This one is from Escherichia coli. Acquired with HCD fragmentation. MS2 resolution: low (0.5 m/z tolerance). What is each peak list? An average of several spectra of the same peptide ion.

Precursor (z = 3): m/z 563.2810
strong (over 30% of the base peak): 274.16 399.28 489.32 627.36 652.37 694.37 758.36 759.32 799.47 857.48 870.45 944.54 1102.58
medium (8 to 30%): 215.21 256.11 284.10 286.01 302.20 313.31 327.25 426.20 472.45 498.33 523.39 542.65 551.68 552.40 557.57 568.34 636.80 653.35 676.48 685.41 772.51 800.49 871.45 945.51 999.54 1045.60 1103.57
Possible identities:
  TLSGQTTEAFYNSLR (confidence 99%)
Mods: none
Chemical formula: C73H114N20O26
Intensity explained: 34%
Bond coverage: 7 of 14
Protein match: Methionine synthase (metH, P13009)
Order not fixed by the main ion series: T1-L2, G4-T7, N12-R15
Explained peaks:
215.21	b2
274.16	a3
284.10	b3-18
302.20	b3
489.32	y4
557.57	precursor-18(3+)
652.37	y5
799.47	y6
800.49	y6 13C
870.45	y7
999.54	y8